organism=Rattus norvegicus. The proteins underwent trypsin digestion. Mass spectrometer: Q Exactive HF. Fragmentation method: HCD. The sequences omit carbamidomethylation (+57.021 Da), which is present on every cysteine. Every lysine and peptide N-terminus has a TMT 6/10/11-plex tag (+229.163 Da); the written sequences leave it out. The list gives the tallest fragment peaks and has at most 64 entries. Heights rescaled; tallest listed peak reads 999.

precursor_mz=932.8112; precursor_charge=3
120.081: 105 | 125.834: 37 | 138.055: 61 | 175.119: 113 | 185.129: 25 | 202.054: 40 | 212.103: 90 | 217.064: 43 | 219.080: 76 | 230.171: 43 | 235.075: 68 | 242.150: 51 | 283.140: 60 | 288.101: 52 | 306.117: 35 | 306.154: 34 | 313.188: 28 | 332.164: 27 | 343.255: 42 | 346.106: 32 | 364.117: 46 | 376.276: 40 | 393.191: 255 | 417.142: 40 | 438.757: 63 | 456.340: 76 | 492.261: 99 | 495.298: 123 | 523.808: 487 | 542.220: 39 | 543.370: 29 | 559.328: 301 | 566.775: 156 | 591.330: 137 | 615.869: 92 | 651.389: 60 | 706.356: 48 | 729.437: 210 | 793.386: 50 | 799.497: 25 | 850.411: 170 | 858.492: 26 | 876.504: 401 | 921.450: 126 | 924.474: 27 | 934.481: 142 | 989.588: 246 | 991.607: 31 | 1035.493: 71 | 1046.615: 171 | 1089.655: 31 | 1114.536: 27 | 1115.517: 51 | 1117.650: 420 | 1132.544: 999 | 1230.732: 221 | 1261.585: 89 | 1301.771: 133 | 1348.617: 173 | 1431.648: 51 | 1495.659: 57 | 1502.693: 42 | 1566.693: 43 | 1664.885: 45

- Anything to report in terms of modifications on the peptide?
  Yes (oxidation on M12).

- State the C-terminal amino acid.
  That is arginine (R).

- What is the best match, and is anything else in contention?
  {"LISGEFIGALAM[Oxidation]SEPNAGSDVVSMR": "near certain"}

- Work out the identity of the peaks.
  immonium F: 120.081
y(1): 175.119
internal-AL: 185.129
internal-PN: 212.103
internal-M[Oxidation]S-H2O: 217.064
internal-AM[Oxidation]: 219.080
intact tag: 230.171
internal-M[Oxidation]S: 235.075
internal-IGA: 242.150
internal-PNA: 283.140
internal-GALA: 313.188
internal-LAM[Oxidation]: 332.164
b(1): 343.255
internal-M[Oxidation]SE-H2O: 346.106
internal-M[Oxidation]SE: 364.117
y(3): 393.191
b(2): 456.340
y(4): 492.261
internal-PNAGSD: 542.220
b(3): 543.370
y(11)++: 566.775
y(5): 591.330
y(6): 706.356
b(5): 729.437
y(7): 793.386
y(8): 850.411
b(6)-H2O: 858.492
b(6): 876.504
y(9): 921.450
b(7): 989.588
y(10): 1035.493
b(8): 1046.615
a(9): 1089.655
y(11)-H2O: 1114.536
y(11)-NH3: 1115.517
b(9): 1117.650
y(11): 1132.544
b(10): 1230.732
y(12): 1261.585
b(11): 1301.771
y(13): 1348.617
y(14)-CH4SO: 1431.648
y(14): 1495.659
y(15)-CH4SO: 1502.693
y(15): 1566.693
b(14): 1664.885

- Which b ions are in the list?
  b1, b2, b3, b5, b6, b7, b8, b9, b10, b11 and b14.